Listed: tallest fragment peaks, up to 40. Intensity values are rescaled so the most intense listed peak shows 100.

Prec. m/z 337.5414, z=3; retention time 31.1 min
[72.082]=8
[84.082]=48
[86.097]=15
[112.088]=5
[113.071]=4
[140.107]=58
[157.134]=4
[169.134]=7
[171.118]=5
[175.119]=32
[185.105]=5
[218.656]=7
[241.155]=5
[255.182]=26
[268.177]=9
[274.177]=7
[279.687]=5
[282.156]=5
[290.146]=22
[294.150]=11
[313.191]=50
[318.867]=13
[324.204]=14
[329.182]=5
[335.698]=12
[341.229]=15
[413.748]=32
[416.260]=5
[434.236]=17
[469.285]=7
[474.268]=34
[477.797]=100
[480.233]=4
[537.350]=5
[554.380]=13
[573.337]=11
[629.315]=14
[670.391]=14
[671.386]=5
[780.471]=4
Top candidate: K(prop)RPVK(prop)DR, toss-up or (prop)-KRPVK(prop)DR, long shot
The fragments leave the site open.
From protein: Phosphorylated adapter RNA export protein (PHAX, Q9H814)
Taxon: Homo sapiens
Observed mass: 1009.602 Da
Matched peaks, taking the likeliest candidate: 474.27 (y3); 413.75 (y6^2); 175.12 (y1); 290.15 (y2); 341.23 (b2); 324.20 (b2-NH3); 670.39 (y5); 335.70 (y5^2); 573.34 (y4); 72.08 (imm(V)); 112.09 (imm(R-NH3)); 537.35 (b4); 171.12 (b2^2); 157.13 (a1)

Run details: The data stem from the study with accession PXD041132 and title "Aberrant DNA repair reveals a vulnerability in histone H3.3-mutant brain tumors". The biological material was derived from Homo sapiens. Sample conditions: strain: U2OS; material: cells (histone gel bands from total extract). Cleavage enzyme: trypsin. Instrument used: Q Exactive HF. Fragmentation used: HCD.